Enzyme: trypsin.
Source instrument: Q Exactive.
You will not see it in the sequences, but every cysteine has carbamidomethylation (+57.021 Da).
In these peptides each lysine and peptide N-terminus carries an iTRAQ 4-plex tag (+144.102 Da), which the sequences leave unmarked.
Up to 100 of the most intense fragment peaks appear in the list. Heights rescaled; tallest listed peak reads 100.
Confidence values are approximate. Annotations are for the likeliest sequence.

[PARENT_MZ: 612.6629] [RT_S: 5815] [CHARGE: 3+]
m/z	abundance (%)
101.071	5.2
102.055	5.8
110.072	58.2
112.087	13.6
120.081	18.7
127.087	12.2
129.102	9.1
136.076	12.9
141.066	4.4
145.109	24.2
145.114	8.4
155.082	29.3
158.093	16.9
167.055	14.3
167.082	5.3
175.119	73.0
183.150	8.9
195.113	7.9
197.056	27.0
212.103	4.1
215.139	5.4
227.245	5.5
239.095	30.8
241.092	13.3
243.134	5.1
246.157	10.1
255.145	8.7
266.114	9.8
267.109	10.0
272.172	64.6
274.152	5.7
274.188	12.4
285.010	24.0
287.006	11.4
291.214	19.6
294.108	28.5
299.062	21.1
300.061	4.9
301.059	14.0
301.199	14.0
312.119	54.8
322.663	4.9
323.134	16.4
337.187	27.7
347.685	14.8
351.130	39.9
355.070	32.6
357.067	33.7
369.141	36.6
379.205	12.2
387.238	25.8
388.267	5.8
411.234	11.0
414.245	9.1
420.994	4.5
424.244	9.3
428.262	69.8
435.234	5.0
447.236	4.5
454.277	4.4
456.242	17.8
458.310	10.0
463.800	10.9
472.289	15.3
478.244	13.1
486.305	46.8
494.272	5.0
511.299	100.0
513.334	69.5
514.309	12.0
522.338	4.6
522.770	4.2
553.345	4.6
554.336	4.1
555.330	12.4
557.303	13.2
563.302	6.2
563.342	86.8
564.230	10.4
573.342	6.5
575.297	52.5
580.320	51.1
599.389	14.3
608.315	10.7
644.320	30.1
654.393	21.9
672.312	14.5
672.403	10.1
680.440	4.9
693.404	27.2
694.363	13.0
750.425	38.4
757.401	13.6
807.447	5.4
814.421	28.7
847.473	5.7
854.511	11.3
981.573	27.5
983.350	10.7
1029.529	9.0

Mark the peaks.
175.119: y1
274.188: y2
428.262: y4
557.303: y5
694.363: y6
347.685: y6 2+
807.447: y7
274.152: b1
387.238: b2
486.305: b3
599.389: b4
1029.529: b8
158.093: y1-NH3
411.234: y4-NH3
246.157: a1
458.310: a3
102.055: E immonium
110.072: H immonium
112.087: R-NH3 immonium
145.109: cleaved tag

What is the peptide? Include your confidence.
ELVLSNNDLHEPGVR
Conf.: secure

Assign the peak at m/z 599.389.
The signal at m/z 599.389 is annotated b4: the first 4 residues (ELVL), charge 1+.

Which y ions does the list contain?
y1, y2, y4, y5, y6 and y7.

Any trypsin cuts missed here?
Zero.